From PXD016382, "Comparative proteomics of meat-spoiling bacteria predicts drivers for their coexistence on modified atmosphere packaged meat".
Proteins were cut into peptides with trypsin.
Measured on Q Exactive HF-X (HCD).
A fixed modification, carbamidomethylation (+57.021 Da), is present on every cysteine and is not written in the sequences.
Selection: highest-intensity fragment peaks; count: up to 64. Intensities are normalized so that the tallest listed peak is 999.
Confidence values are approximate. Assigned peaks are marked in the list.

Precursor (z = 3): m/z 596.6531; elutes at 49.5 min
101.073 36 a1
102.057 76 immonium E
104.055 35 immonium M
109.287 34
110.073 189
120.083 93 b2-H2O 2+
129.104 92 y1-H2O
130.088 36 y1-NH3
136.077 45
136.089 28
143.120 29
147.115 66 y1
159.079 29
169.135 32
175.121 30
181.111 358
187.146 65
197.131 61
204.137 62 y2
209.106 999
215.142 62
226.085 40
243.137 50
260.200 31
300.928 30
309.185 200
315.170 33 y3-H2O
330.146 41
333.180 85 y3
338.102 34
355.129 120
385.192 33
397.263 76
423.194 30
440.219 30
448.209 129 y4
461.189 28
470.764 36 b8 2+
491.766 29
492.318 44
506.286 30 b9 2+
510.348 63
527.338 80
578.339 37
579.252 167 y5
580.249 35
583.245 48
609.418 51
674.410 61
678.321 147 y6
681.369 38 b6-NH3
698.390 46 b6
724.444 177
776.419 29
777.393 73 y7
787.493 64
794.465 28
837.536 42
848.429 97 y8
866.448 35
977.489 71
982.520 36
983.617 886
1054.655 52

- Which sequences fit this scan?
  QKEIAQLEAVVMN(deam)EGK
Confidence in the match: very high, 99%

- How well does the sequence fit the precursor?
  Theoretical m/z 596.6451; mass error +13.4 ppm.

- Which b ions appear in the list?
  b6, b8 and b9.

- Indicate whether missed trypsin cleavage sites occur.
  The chain stayed uncut after K2, which makes 1.